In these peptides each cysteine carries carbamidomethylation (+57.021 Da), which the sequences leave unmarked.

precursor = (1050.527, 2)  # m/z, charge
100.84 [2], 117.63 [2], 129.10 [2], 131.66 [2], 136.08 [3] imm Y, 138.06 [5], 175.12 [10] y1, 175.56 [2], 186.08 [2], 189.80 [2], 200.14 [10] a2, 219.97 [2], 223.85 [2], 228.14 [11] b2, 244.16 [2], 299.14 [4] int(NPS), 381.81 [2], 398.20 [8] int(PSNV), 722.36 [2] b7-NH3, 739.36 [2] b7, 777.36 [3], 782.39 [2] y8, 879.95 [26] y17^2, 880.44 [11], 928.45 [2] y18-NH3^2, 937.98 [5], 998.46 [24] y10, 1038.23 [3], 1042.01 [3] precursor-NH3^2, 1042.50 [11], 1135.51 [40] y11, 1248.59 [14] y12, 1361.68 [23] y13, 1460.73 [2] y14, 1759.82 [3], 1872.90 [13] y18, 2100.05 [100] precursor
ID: NINPSNVLIHSESAGASAYR
Certainty: 0.90
Formula: C89H142N28O31; Bond coverage: 9 of 19; Taxon: Trypanosoma brucei; Precursor neutral mass: 2099.039 Da

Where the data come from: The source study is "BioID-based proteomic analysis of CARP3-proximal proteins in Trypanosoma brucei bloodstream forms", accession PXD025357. The sample originates from Trypanosoma brucei. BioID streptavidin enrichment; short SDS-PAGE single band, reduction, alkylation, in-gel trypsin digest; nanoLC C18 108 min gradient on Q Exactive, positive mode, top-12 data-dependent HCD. Experimental condition: material: cells; time: bloodstream form. Digestion: trypsin. For these measurements the instrument was Q Exactive. Fragment peaks have been charge-reduced to 1+ wherever their charge could be determined.